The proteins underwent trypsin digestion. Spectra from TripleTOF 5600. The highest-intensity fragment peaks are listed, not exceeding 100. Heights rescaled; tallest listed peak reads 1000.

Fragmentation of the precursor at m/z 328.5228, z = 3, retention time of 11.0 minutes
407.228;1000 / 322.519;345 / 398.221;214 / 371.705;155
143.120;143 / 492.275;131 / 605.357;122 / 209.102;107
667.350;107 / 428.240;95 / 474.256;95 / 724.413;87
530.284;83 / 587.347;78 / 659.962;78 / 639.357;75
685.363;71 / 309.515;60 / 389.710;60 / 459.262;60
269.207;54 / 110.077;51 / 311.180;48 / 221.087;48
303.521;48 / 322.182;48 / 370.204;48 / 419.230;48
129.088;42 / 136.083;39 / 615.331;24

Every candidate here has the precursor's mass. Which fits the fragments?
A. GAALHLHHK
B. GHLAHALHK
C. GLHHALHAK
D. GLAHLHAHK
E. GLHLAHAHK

Option D: GLAHLHAHK.

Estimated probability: 99%
Marked peaks: a2 143.120 | p-H2O+++ 322.519 | y6++ 371.705 | y7++ 407.228 | b8++ 419.230 | y4 492.275 | y5 605.357